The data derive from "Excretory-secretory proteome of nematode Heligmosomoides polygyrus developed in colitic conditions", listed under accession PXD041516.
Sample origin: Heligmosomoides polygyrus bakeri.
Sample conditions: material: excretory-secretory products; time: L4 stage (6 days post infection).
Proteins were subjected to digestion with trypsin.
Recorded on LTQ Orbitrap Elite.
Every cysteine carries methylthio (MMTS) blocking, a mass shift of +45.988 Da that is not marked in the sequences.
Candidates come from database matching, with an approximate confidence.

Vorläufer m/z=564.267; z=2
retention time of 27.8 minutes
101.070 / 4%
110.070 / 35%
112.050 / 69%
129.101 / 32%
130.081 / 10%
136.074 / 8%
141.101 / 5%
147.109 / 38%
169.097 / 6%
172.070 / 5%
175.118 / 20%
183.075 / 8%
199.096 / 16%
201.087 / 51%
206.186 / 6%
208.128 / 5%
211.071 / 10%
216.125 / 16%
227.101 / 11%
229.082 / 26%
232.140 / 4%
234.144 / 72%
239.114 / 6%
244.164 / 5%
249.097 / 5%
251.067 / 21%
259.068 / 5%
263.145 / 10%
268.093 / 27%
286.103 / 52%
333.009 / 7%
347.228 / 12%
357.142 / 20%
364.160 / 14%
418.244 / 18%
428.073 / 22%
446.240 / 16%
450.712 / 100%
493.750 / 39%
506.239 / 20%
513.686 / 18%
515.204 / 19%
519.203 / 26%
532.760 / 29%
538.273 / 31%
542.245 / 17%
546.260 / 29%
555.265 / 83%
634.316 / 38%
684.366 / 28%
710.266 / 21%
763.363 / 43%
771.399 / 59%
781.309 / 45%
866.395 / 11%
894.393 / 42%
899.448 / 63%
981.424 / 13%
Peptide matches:
* (+26)-DSGASHEAISK - 80%
Precursor neutral mass: 1126.519 Da
Matched peaks: 234.144 (y2 +SK), 347.228 (y3 +I), 684.366 (y6 +HEA), 771.399 (y7 +S), 899.448 (y9 +GA), 493.750 (y10^2 +S), 229.082 (b2 +(+26)-DS), 286.103 (b3 +G), 357.142 (b4 +A), 710.266 (b7 +SHE), 781.309 (b8 +A), 894.393 (b9 +I), 981.424 (b10 +S), 129.101 (y1-18), 211.071 (b2-18), 268.093 (b3-18), 201.087 (a2), 866.395 (a9), 555.265 (parent-18^2), 110.070 (H immonium)